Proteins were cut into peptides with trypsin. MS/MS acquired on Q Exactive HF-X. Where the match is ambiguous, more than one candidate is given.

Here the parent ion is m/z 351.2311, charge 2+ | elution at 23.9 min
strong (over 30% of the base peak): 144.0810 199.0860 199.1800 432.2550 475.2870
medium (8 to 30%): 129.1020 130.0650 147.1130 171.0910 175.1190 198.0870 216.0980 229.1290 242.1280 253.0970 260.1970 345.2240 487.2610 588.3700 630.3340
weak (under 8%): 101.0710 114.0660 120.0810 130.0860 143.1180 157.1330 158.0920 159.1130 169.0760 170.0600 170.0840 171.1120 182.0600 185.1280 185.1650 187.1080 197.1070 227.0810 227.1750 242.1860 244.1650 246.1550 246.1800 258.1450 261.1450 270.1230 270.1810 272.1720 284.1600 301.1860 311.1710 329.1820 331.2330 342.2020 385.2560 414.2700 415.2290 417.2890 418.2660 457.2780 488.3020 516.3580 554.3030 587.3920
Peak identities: y1-H2O = 129.10, y1-NH3 = 130.09, y1 = 147.11, int(GSA-H2O) = 198.09, a2 = 199.18, int(GSA) = 216.10, b2 = 227.18, y2-H2O = 242.19, int(LGS) = 258.15, y2 = 260.20, int(LGSA) = 329.18, y3 = 331.23, y4 = 418.27, y5-H2O = 457.28, y5 = 475.29, y6 = 588.37
Rank 1: LLGSALK, likely, 80%; alternatively AIVSALK, unlikely, 20%